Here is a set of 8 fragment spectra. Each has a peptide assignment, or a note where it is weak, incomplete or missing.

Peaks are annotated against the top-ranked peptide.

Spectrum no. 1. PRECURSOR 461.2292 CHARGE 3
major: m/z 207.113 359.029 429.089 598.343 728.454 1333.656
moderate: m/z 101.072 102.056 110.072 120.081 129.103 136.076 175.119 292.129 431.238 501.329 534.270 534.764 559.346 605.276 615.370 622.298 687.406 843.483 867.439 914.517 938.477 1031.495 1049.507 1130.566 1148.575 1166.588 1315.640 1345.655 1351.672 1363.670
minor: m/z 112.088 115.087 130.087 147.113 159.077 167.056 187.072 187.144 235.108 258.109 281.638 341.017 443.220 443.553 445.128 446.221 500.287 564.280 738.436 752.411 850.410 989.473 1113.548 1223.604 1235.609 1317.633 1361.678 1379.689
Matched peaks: 175.119: y1, 501.329: y4, 615.370: y5, 728.454: y6, 867.439: y7, 938.477: y8, 1166.588: y10, 598.343: y5-NH3, 850.410: y7-NH3, 1049.507: y9-H2O, 1148.575: y10-H2O, 1235.609: y11-H2O, 101.072: a1, 102.056: imm E, 112.088: imm R-NH3
Putative IDs:
1) QSVEADINGLRR with an aluminium ion in place of three protons (+23.958 Da); the site is not settled (0.90)
Source protein: Keratin, type I cytoskeletal 10 (KRT10, P13645)

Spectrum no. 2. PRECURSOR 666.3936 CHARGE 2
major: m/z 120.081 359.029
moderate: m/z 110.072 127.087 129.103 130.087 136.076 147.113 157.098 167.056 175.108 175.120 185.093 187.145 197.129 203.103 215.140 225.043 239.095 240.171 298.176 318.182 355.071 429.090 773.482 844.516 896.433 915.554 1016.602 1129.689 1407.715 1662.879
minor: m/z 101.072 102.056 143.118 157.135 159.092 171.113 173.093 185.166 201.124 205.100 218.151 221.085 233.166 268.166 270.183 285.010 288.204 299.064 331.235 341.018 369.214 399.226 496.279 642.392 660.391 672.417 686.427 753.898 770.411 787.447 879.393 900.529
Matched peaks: 147.113: y1, 218.151: y2, 331.235: y3, 660.391: y6, 773.482: y7, 844.516: y8, 915.554: y9, 1016.602: y10, 1129.689: y11, 203.103: b2, 129.103: y1-H2O, 130.087: y1-NH3, 201.124: y2-NH3, 185.093: b2-H2O, 298.176: b3-H2O, 399.226: b4-H2O, 175.108: a2
Putative IDs:
1) TTLTAAIT(fo)TVLAK (0.45)
2) TTLTAAITT(fo)VLAK (0.45)

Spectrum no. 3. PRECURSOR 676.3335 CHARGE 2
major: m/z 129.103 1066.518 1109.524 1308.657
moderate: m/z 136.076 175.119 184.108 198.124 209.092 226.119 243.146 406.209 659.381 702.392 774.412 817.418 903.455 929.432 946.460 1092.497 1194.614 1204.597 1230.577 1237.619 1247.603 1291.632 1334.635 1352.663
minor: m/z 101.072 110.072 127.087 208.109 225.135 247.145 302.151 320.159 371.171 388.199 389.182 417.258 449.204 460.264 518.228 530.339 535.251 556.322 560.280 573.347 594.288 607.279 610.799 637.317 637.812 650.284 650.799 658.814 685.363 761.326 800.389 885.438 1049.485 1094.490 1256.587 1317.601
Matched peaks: 175.119: y1, 460.264: y3, 573.347: y4, 702.392: y5, 817.418: y6, 946.460: y7, 1109.524: y8, 1237.619: y9, 243.146: b2, 406.209: b3, 535.251: b4, 650.284: b5, 556.322: y4-NH3, 685.363: y5-NH3, 800.389: y6-NH3, 929.432: y7-NH3, 1092.497: y8-NH3, 610.799: y9-NH3^2, 225.135: b2-H2O, 226.119: b2-NH3, 388.199: b3-H2O, 389.182: b3-NH3, 518.228: b4-NH3, 136.076: imm Y
Putative IDs:
1) NKYEDEINK(carb)R (0.85)
2) something unlisted (0.15)
Elemental formula: C56H90N18O21
Mass error: -0.3 ppm
Order taken from the database: N8-K9

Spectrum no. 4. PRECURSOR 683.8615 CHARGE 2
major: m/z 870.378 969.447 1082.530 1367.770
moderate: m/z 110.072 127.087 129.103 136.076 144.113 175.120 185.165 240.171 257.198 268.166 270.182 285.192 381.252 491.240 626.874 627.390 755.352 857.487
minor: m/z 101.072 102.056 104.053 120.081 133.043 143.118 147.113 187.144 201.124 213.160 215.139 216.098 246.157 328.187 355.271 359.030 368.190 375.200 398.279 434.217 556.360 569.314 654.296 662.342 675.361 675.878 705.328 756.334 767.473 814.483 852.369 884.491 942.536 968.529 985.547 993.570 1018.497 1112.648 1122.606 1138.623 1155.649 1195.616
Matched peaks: 175.120: y1, 246.157: y2, 434.217: y4, 491.240: y5, 755.352: y7, 870.378: y8, 969.447: y9, 1082.530: y10, 1195.616: y11, 285.192: b2, 398.279: b3, 852.369: y8-H2O, 268.166: b2-NH3, 381.252: b3-NH3, 144.113: a1, 257.198: a2, 185.165: int. IV-CO, 213.160: int. IV, 328.187: int. IVD, 104.053: imm M, 136.076: imm Y
Putative IDs:
1) K(carb)IIVDTYGGMAR (0.90)
Elemental formula: C59H99N17O18S
Mass error: +0.7 ppm
Source protein: S-adenosylmethionine synthase (metK, A0AAW6NSW4)
Order taken from the database: T6-Y7, G9-M10

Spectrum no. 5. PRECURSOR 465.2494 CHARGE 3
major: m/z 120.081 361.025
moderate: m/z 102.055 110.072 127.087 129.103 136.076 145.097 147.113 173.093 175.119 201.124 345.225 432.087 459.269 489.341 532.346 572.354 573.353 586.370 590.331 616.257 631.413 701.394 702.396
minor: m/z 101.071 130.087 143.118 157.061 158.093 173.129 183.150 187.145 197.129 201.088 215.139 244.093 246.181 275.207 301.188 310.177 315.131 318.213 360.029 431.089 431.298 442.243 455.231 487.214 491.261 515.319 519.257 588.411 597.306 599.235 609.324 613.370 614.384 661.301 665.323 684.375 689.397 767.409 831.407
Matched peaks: 147.113: y1, 318.213: y2, 431.298: y3, 532.346: y4, 631.413: y5, 173.093: b2, 487.214: b5, 616.257: b6, 129.103: y1-H2O, 130.087: y1-NH3, 301.188: y2-NH3, 515.319: y4-NH3, 614.384: y5-NH3, 599.235: b6-NH3, 145.097: a2, 315.131: int. AEN, 102.055: imm E, 120.081: imm F
Putative IDs:
1) TAAENEFVTLK(carb)K (0.90)
Elemental formula: C61H100N16O21
Mass error: +1.1 ppm
Order taken from the database: T1-A2, A3-N5

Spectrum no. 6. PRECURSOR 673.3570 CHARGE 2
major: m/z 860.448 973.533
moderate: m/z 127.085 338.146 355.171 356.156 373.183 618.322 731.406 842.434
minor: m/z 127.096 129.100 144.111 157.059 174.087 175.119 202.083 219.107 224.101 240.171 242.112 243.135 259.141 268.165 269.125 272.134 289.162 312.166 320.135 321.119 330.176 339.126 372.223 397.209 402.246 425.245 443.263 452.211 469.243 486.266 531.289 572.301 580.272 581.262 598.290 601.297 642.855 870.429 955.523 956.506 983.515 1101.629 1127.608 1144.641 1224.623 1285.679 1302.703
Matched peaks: 175.119: y1, 289.162: y2, 402.246: y3, 531.289: y4, 618.322: y5, 731.406: y6, 860.448: y7, 973.533: y8, 1144.641: y9, 202.083: b2, 373.183: b3, 486.266: b4, 272.134: y2-NH3, 601.297: y5-NH3, 842.434: y7-H2O, 955.523: y8-H2O, 956.506: y8-NH3, 1127.608: y9-NH3, 355.171: b3-H2O, 356.156: b3-NH3, 469.243: b4-NH3, 598.290: b5-NH3, 174.087: a2, 243.135: int. IE, 259.141: int. SK(carb), 372.223: int. SK(carb)I
Putative IDs:
1) NSK(carb)IEISELNR (0.90)
Elemental formula: C55H96N18O21
Mass error: -0.2 ppm
Source protein: Keratin, type II cytoskeletal 1 (KRT1, P04264)
Order taken from the database: N1-S2

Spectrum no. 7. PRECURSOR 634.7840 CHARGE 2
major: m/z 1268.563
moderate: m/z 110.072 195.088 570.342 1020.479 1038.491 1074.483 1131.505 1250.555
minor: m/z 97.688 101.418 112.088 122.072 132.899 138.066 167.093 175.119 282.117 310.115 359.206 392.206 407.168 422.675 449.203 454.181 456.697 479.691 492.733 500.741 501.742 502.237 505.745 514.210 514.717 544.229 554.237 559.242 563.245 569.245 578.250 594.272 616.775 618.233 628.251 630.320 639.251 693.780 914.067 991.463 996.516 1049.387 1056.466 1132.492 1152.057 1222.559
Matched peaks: 175.119: y1, 359.206: y3, 630.320: y6, 1074.483: y11, 1131.505: y12, 195.088: b2, 310.115: b3, 639.251: b7, 1056.466: y11-H2O, 167.093: a2, 282.117: a3, 1268.563: p, 110.072: imm H, 112.088: imm R-NH3
Putative IDs:
1) HGS(fo)GSGQSPSPSR (0.65)
2) HGSGS(fo)GQSPSPSR (0.20)
Source protein: Hornerin (HRNR, Q86YZ3)

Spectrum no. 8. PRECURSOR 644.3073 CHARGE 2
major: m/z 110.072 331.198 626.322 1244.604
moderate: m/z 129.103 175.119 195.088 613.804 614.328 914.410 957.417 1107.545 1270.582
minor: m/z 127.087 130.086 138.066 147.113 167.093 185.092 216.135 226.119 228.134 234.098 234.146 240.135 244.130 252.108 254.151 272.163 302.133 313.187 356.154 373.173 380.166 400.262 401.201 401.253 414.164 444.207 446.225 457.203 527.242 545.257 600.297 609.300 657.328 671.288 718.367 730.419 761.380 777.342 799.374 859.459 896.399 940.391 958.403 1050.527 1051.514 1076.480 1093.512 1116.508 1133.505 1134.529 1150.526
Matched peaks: 147.113: y1, 234.146: y2, 331.198: y3, 446.225: y4, 761.380: y7, 195.088: b2, 252.108: b3, 380.166: b5, 527.242: b6, 671.288: b8, 957.417: b10, 129.103: y1-H2O, 130.086: y1-NH3, 216.135: y2-H2O, 313.187: y3-H2O, 600.297: y5-NH3, 657.328: y6-NH3, 234.098: b3-H2O, 940.391: b10-NH3, 167.093: a2, 110.072: imm H
Putative IDs:
1) HGGGAFSGK(carb)DPSK (0.90)
Elemental formula: C54H82N18O19
Mass error: -0.2 ppm
Order taken from the database: H1-G2, G4-A5, S7-G8

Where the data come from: The sample was sourced from Enterobacter cloacae. Cleavage enzyme: trypsin. Measurements were performed with Q Exactive Plus as the instrument. The software merged each recognised isotope cluster into one peak at charge 1.